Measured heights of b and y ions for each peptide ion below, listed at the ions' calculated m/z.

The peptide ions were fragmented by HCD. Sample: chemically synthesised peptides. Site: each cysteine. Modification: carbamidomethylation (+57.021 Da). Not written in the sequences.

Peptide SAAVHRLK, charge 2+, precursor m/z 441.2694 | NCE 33
147.113	17	y1
159.076	61	b2
230.114	52	b3
260.197	5	y2
277.182	27	y4++
311.675	5	b6++
326.716	26	y5++
329.182	3	b4
362.235	33	y6++
397.753	18	y7++
416.298	16	y3
466.241	3	b5
553.357	100	y4
622.342	6	b6
652.425	44	y5
723.462	60	y6
735.426	2	b7
794.500	3	y7

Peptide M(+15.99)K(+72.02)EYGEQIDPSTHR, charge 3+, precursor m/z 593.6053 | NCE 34
175.119	17	y1
250.632	1	y4++
299.159	19	y5++
312.178	3	y2
348.159	15	b2
356.672	3	y6++
413.226	5	y3
413.668	2	b6++
477.201	16	b3
477.244	2	y8++
500.258	12	y4
534.239	1	b8++
597.310	100	y5
640.265	8	b4
697.286	10	b5
712.337	20	y6
825.421	7	y7
826.329	12	b6
953.480	2	y8
954.387	8	b7

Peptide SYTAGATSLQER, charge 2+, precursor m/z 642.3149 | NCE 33
175.119	10	y1
251.103	39	b2
304.162	5	y2
352.150	19	b3
432.220	9	y3
480.209	2	b5
545.304	9	y4
551.246	1	b6
632.336	25	y5
733.384	48	y6
804.421	25	y7
861.442	100	y8
932.480	51	y9
1033.527	40	y10

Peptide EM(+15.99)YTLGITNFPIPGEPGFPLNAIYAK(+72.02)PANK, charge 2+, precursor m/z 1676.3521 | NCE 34
147.113	8	y1
261.156	22	y2
277.085	18	b2
429.246	100	y4
440.149	9	b3
629.362	18	y5
700.399	8	y6
824.386	11	b7
863.462	30	y7
1186.545	11	b10
1371.763	24	y12
1672.906	15	y15

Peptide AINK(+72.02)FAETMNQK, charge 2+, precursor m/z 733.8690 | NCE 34
147.113	19	y1
185.128	40	b2
275.171	14	y2
299.171	26	b3
389.214	49	y3
499.287	28	b4
520.255	28	y4
584.787	3	y9++
621.302	48	y5
750.345	33	y6
821.382	86	y7
968.451	100	y8
1168.567	20	y9
1282.610	19	y10

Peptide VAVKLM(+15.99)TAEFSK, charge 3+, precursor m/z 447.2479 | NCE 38
147.113	72	y1
171.113	73	b2
234.145	100	y2
270.181	24	b3
381.213	78	y3
398.276	1	b4
471.734	1	y8++
510.256	26	y4
511.360	2	b5
535.781	38	y9++
581.293	23	y5
585.315	7	y10++
620.834	3	y11++
682.341	30	y6
829.376	19	y7
942.460	23	y8
1070.555	6	y9

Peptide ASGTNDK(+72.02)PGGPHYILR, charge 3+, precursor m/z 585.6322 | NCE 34
159.076	14	b2
175.119	23	y1
216.098	5	b3
288.203	10	y2
317.146	2	b4
351.208	3	y5++
399.735	4	y6++
401.287	6	y3
428.245	6	y7++
431.188	1	b5
456.756	13	y8++
505.283	100	y9++
546.215	2	b6
564.350	12	y4
605.341	20	y10++
662.854	5	y11++
701.409	3	y5
719.875	4	y12++
798.462	9	y6
798.910	2	y14++
855.484	6	y7
912.505	18	y8
1009.558	86	y9
1209.674	3	y10
1324.701	2	y11

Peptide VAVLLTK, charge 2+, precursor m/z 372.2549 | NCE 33
147.113	38	y1
171.113	73	b2
248.160	100	y2
270.181	6	b3
361.245	60	y3
383.265	1	b4
474.329	51	y4
573.397	50	y5
644.434	62	y6

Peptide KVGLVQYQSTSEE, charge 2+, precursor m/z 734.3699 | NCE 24
148.060	73	y1
228.171	14	b2
277.103	64	y2
285.192	5	b3
364.135	84	y3
398.276	44	b4
458.766	8	b8++
465.183	31	y4
497.345	100	b5
502.282	12	b9++
552.215	51	y5
552.806	12	b10++
596.322	16	b11++
625.403	75	b6
660.843	43	b12++
680.273	32	y6
788.466	53	b7
843.337	31	y7
916.525	87	b8
971.395	26	y8
1003.557	42	b9
1070.464	9	y9
1104.605	69	b10
1191.637	51	b11
1240.569	5	y11
1320.679	17	b12
1339.638	1	y12

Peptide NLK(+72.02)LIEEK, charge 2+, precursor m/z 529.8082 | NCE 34
147.113	43	y1
228.134	18	b2
276.155	30	y2
405.198	32	y3
428.250	45	b3
518.282	46	y4
631.366	75	y5
831.482	100	y6
944.566	8	y7

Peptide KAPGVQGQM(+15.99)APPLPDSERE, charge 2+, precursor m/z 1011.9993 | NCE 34
200.139	3	b2
297.192	6	b3
304.162	10	y2
354.214	4	b4
433.204	3	y3
453.282	4	b5
520.236	41	y4
581.341	4	b6
635.263	4	y5
732.316	70	y6
766.421	3	b8
785.862	2	y14++
845.400	3	y7
912.433	61	y17++
913.456	2	b9
938.473	1	b18++
942.453	17	y8
947.952	7	y18++
984.493	7	b10
1039.505	100	y9
1110.543	20	y10
1257.578	5	y11
1291.683	2	b13
1385.637	1	y12
1442.658	4	y13

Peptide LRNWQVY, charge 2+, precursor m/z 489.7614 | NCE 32
182.081	48	y1
270.192	5	b2
281.150	15	y2
285.661	13	b4++
349.690	12	b5++
384.235	9	b3
399.224	2	b6++
570.315	24	b4
698.373	100	b5
797.442	27	b6